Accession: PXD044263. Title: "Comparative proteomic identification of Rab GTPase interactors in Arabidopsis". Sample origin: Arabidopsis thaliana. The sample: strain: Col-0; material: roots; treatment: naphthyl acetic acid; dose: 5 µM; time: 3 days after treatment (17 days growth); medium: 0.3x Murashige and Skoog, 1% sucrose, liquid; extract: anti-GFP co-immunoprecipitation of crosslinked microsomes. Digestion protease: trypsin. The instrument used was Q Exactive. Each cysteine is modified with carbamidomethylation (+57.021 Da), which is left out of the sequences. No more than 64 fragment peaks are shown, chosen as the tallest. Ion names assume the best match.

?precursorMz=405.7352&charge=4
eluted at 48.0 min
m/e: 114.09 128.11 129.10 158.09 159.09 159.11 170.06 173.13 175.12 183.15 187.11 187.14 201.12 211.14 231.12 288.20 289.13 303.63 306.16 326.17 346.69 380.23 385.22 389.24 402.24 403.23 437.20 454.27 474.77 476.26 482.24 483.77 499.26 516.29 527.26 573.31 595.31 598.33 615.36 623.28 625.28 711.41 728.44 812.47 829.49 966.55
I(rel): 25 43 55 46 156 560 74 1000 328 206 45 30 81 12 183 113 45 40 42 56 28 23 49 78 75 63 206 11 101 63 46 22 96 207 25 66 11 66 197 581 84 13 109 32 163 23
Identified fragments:
* 175.12 = y1 +R
* 288.20 = y2 +L
* 402.24 = y3 +N
* 516.29 = y4 +N
* 615.36 = y5 +V
* 728.44 = y6 +L
* 829.49 = y7 +T
* 966.55 = y8 +H
* 483.77 = y8^2
* 201.12 = b2 +SL
* 158.09 = y1-NH3
* 385.22 = y3-NH3
* 499.26 = y4-NH3
* 598.33 = y5-NH3
* 711.41 = y6-NH3
* 812.47 = y7-NH3
* 474.77 = y8-H2O^2
* 173.13 = a2
* 183.15 = int LP-CO
* 211.14 = int LP
* 326.17 = int PLD
* 482.24 = int DKHT
ID: SLPLDKHTLVNNLR
Reliability: almost certain, 99%
Other contenders: none in contention
Modified residues: none
Elemental formula: C71H122N22O21
Precursor error: -2.3 ppm
Bond coverage: 9 of 13
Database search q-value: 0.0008
Neutral mass: 1618.912 Da
Residues the ladder does not order: S1-L2, P3-K6